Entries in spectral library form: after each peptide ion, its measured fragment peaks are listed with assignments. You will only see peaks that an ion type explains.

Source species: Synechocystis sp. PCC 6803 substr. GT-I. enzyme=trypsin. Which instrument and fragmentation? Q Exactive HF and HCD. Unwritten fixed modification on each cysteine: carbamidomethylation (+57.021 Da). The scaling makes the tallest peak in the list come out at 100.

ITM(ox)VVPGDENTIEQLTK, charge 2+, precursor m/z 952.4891
```
Masse 219.116 Int. 4 [int. M(ox)V-28]
Masse 231.080 Int. 1 [int. TM(ox)-18]
Masse 247.111 Int. 6 [int. M(ox)V]
Masse 248.161 Int. 1 [y_2]
Masse 249.090 Int. 6 [int. TM(ox)]
Masse 344.164 Int. 7 [b_3-18]
Masse 346.179 Int. 8 [int. M(ox)VV]
Masse 348.159 Int. 10 [int. TM(ox)V]
Masse 362.174 Int. 23 [b_3]
Masse 433.248 Int. 9 [a_4]
Masse 443.233 Int. 3 [b_4-18]
Masse 447.227 Int. 15 [int. TM(ox)VV]
Masse 461.243 Int. 34 [b_4]
Masse 489.303 Int. 2 [y_4]
Masse 496.312 Int. 3 [b_5-64]
Masse 513.194 Int. 1 [int. PGDEN]
Masse 532.317 Int. 9 [a_5]
Masse 542.302 Int. 4 [b_5-18]
Masse 560.312 Int. 11 [b_5]
Masse 618.347 Int. 5 [y_5]
Masse 672.836 Int. 5 [y_12^2]
Masse 731.430 Int. 2 [y_6]
Masse 946.516 Int. 2 [y_8]
Masse 1075.561 Int. 3 [y_9]
Masse 1190.589 Int. 2 [y_10]
Masse 1247.612 Int. 4 [y_11]
Masse 1326.657 Int. 4 [y_12-18]
Masse 1327.651 Int. 5 [y_12-18 13C]
Masse 1344.666 Int. 100 [y_12]
Masse 1443.732 Int. 8 [y_13]
Masse 1542.801 Int. 3 [y_14]
```
Confidence in the match: very high

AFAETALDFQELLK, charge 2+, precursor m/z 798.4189
```
Masse 120.081 Int. 60 [imm F]
Masse 129.102 Int. 8 [y_1-18]
Masse 130.086 Int. 9 [y_1-17]
Masse 145.097 Int. 3 [int. TA-28]
Masse 147.113 Int. 18 [y_1]
Masse 155.082 Int. 3 [int. TA-18]
Masse 173.092 Int. 16 [int. TA]
Masse 191.118 Int. 88 [a_2]
Masse 201.087 Int. 32 [int. AE]
Masse 219.113 Int. 100 [b_2]
Masse 258.108 Int. 3 [int. QE]
Masse 260.197 Int. 15 [y_2]
Masse 276.134 Int. 3 [int. FQ]
Masse 284.124 Int. 14 [int. AET-18]
Masse 290.150 Int. 45 [b_3]
Masse 302.134 Int. 14 [int. AET]
Masse 348.155 Int. 14 [int. FAE]
Masse 371.192 Int. 3 [int. QEL]
Masse 373.280 Int. 14 [y_3]
Masse 391.162 Int. 3 [int. DFQ]
Masse 391.198 Int. 11 [a_4]
Masse 405.177 Int. 6 [int. FQE]
Masse 419.193 Int. 12 [b_4]
Masse 502.229 Int. 8 [b_5-18]
Masse 502.324 Int. 15 [y_4]
Masse 520.203 Int. 9 [int. DFQE]
Masse 520.242 Int. 3 [b_5]
Masse 573.268 Int. 11 [b_6-18]
Masse 591.277 Int. 9 [b_6]
Masse 613.357 Int. 3 [y_5-17]
Masse 630.383 Int. 15 [y_5]
Masse 680.362 Int. 3 [y_12-18^2]
Masse 777.451 Int. 34 [y_6]
Masse 892.477 Int. 58 [y_7]
Masse 1005.561 Int. 66 [y_8]
Masse 1076.600 Int. 57 [y_9]
Masse 1177.647 Int. 56 [y_10]
Masse 1288.676 Int. 8 [y_11-18]
Masse 1306.685 Int. 30 [y_11]
Masse 1359.719 Int. 4 [y_12-18]
Masse 1377.724 Int. 23 [y_12]
```
Confidence in the match: very high

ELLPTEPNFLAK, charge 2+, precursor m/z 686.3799
```
Masse 102.055 Int. 2 [a_1]
Masse 120.081 Int. 2 [imm F]
Masse 129.102 Int. 4 [y_1-18]
Masse 130.086 Int. 3 [y_1-17]
Masse 147.113 Int. 7 [y_1]
Masse 171.113 Int. 10 [int. PT-28]
Masse 181.097 Int. 7 [int. PT-18]
Masse 183.149 Int. 3 [int. LP-28]
Masse 199.108 Int. 12 [int. PT]
Masse 211.144 Int. 3 [int. LP]
Masse 212.103 Int. 3 [int. PN]
Masse 215.139 Int. 69 [a_2]
Masse 218.150 Int. 7 [y_2]
Masse 225.123 Int. 17 [b_2-18]
Masse 231.098 Int. 2 [int. TE]
Masse 243.134 Int. 100 [b_2]
Masse 261.160 Int. 2 [int. FL]
Masse 310.140 Int. 13 [int. PTE-18]
Masse 328.150 Int. 10 [int. PTE]
Masse 331.234 Int. 3 [y_3]
Masse 338.208 Int. 4 [b_3-18]
Masse 356.218 Int. 6 [b_3]
Masse 359.172 Int. 6 [int. PNF]
Masse 441.235 Int. 2 [int. LPTE]
Masse 472.255 Int. 5 [int. PNFL]
Masse 478.302 Int. 3 [y_4]
Masse 499.769 Int. 4 [y_9-18^2]
Masse 508.775 Int. 70 [y_9^2]
Masse 539.246 Int. 2 [int. PTEPN]
Masse 543.293 Int. 5 [int. PNFLA]
Masse 565.316 Int. 8 [y_10^2]
Masse 689.398 Int. 52 [y_6]
Masse 800.427 Int. 5 [y_7-18]
Masse 818.441 Int. 17 [y_7]
Masse 901.476 Int. 2 [y_8-18]
Masse 919.489 Int. 26 [y_8]
Masse 998.532 Int. 5 [y_9-18]
Masse 1016.542 Int. 96 [y_9]
Masse 1129.624 Int. 6 [y_10]
```
Confidence in the match: very high